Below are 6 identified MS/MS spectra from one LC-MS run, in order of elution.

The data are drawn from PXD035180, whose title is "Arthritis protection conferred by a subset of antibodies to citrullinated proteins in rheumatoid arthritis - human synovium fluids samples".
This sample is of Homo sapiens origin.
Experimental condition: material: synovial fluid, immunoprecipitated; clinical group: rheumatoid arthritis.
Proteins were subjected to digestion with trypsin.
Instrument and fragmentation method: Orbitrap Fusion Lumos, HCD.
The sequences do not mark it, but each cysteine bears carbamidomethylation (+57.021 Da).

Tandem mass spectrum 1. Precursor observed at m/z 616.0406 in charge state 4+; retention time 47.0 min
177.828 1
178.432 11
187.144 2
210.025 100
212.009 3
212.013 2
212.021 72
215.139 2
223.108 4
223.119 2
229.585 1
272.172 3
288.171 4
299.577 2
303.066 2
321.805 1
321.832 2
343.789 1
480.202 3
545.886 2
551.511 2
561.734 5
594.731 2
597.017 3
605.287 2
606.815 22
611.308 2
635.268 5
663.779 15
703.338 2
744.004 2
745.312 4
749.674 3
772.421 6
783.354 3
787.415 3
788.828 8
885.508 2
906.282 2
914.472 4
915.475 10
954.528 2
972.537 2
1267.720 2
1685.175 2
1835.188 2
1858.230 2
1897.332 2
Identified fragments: 187.144 = a2, 215.139 = b2, 480.202 = y9^2, 561.734 = y10^2, 605.287 = y6, 635.268 = y11^2, 663.779 = y12^2, 744.004 = b21^3, 745.312 = y13^2, 749.674 = y21^3, 772.421 = b8, 783.354 = y22^3, 788.828 = y14^2, 885.508 = b9, 954.528 = b10-18, 972.537 = b10
Candidates:
  LTTGKEAALSYGFYGCHCGVGGR	99%

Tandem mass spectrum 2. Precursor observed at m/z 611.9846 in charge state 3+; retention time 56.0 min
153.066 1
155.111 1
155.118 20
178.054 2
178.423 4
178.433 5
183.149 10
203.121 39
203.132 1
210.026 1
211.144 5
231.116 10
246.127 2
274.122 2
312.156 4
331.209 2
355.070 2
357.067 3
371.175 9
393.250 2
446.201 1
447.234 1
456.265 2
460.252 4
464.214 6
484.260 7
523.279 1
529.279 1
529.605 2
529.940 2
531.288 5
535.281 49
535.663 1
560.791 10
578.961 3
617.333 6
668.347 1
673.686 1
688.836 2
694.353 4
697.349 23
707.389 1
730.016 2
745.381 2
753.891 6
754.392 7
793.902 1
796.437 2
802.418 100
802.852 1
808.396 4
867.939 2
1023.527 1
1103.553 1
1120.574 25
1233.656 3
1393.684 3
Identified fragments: 183.149 = internal-PI-28, 203.121 = a2, 211.144 = internal-PI, 231.116 = b2, 246.127 = internal-IC-28, 274.122 = internal-IC, 331.209 = y3, 371.175 = internal-PIC, 460.252 = y4, 484.260 = internal-PICL, 531.288 = y5, 535.281 = y14^3, 560.791 = y10^2, 578.961 = y15^3, 617.333 = y11^2, 668.347 = internal-PICLPS, 688.836 = y12-17^2, 694.353 = y6, 697.349 = y12^2, 745.381 = y13-17^2, 753.891 = y13^2, 754.392 = y13^2+i, 793.902 = y14-17^2, 802.418 = y14^2, 808.396 = y7, 867.939 = y15^2, 1023.527 = y9, 1103.553 = y10-17, 1120.574 = y10, 1233.656 = y11, 1393.684 = y12
Candidates:
  VMPICLPSKNYAEVGR	99%

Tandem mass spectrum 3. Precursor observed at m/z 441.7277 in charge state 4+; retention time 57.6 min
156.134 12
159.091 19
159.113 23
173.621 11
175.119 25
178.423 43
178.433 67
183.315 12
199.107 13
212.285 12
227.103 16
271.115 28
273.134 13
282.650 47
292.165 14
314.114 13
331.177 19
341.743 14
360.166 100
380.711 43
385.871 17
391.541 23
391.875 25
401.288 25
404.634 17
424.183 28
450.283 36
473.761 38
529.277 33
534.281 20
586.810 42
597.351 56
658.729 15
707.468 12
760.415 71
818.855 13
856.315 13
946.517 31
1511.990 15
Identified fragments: 159.091 = imm. W, 175.119 = y1, 199.107 = internal-PE-28, 227.103 = internal-PE, 292.165 = b2, 380.711 = y5^2, 391.541 = y9^3, 391.875 = y9^3+i, 450.283 = y3, 473.761 = y7^2, 529.277 = y8-18^2, 534.281 = y12^3, 586.810 = y9^2, 597.351 = y4, 760.415 = y5, 946.517 = y7
Candidates:
  YKNWPESVYFFKR	99%

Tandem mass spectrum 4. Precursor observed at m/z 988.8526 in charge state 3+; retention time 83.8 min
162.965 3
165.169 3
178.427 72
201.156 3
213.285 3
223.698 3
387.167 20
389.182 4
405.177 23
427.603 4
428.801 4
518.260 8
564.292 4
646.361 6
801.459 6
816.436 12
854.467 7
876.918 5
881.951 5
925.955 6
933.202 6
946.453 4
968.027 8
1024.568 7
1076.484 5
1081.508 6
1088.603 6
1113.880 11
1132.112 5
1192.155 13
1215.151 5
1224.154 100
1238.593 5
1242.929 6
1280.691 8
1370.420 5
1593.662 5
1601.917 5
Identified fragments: 387.167 = b3-18, 405.177 = b3, 518.260 = b4, 646.361 = y6, 801.459 = y15^2, 968.027 = y18^2, 1024.568 = y19^2, 1088.603 = y20^2, 1132.112 = y21^2, 1192.155 = y23-64^2, 1215.151 = y23-18^2, 1224.154 = y23^2, 1280.691 = y24^2, 1601.917 = y15
Candidates:
  EFQLPSSQISM[Oxidation]VPNVGLKFSISNANIK	90%

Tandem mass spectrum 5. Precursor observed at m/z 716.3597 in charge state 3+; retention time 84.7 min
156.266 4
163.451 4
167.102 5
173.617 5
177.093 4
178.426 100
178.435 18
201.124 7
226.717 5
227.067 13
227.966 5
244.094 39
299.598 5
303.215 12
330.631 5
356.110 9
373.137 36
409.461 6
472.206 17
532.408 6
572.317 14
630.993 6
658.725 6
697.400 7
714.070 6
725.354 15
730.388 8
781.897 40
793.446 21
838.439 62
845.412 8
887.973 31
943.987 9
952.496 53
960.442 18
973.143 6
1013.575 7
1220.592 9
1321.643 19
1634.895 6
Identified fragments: 227.067 = b2-17, 244.094 = b2, 303.215 = y2, 356.110 = b3-17, 373.137 = b3, 472.206 = b4, 572.317 = y5, 725.354 = y13^2, 730.388 = y7, 781.897 = y14^2, 838.439 = y15^2, 845.412 = y8, 887.973 = y16^2, 943.987 = y17-17^2, 952.496 = y17^2, 960.442 = y9, 1220.592 = y11, 1321.643 = y12
Candidates:
  DQEVLLQTFLDDASPGDKR	99%

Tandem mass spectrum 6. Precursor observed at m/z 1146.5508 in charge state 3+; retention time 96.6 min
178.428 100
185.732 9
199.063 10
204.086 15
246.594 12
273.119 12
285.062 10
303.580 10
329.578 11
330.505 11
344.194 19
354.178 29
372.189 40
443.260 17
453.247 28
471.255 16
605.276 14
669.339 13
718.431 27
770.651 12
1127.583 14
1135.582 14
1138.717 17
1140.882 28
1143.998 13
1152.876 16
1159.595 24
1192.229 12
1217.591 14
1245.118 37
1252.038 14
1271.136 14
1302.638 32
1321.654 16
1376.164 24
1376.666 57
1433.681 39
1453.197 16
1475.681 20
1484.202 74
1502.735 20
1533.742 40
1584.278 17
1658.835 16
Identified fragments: 273.119 = b4, 344.194 = a5, 354.178 = b5-18, 372.189 = b5, 443.260 = a6, 453.247 = b6-18, 471.255 = b6, 718.431 = y6, 1135.582 = y10, 1140.882 = p-17^3, 1245.118 = y23^2, 1252.038 = b25-18^2, 1302.638 = y24^2, 1321.654 = y12, 1376.164 = y25^2, 1376.666 = y25^2+i, 1433.681 = y26^2, 1475.681 = y27-17^2, 1484.202 = y27^2, 1533.742 = y28^2, 1658.835 = y15
Candidates:
  GTGGVVTDFDGDGM[Oxidation]LDLILSHGESMAQPLSVFR	90%